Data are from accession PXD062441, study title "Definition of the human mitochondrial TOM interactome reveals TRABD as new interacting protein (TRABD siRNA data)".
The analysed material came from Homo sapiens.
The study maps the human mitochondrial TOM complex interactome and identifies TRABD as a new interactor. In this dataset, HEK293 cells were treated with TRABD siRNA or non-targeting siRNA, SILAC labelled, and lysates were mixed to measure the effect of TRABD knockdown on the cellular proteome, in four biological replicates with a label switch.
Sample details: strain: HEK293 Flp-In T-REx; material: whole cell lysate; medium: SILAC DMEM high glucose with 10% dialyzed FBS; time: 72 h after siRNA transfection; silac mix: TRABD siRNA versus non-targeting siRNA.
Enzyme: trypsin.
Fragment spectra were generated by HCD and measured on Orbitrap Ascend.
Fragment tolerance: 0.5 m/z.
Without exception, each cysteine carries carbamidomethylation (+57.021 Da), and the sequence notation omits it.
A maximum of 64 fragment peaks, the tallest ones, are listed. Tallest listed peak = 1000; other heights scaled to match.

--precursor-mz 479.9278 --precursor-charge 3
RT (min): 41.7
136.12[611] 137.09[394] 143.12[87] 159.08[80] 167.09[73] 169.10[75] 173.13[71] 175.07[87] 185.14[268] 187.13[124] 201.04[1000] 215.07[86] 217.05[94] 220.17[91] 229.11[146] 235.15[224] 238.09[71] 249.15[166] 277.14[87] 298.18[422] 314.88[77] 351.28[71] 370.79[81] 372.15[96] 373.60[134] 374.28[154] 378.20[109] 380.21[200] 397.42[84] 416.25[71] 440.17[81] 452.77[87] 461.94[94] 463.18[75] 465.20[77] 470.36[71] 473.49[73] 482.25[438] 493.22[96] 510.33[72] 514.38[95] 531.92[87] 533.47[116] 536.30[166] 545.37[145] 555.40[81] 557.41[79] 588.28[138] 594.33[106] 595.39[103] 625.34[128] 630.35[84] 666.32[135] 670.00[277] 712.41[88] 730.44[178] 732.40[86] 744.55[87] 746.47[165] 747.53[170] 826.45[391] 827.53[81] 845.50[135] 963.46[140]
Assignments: {"Y immonium": 136.12, "y1-H2O": 167.09, "y1": 185.14, "a2": 235.15, "b4^2": 238.09, "y2": 298.18, "y8^2": 482.25, "y9^2": 531.92, "y10^2": 588.28, "b5-H2O": 594.33, "y11^2": 670.00, "y7": 826.45, "y7 13C": 827.53, "y8": 963.46}
Proposed peptide: VYIVHGVQEDLR[Label:13C(6)15N(4)]
P(correct): 99%
Modifications: a heavy SILAC label on R12 | Calculated mass: 1436.7651 Da | Precursor error: -2.5 ppm | Explained intensity: 34% | Bond coverage: 7 of 11 | Protein match: Exosome complex component RRP42 (EXOSC7, Q15024) | Protein positions: 12-23 | Species: Homo sapiens | Precursor neutral mass: 1436.762 Da | Order not fixed by the main ion series: G6-D10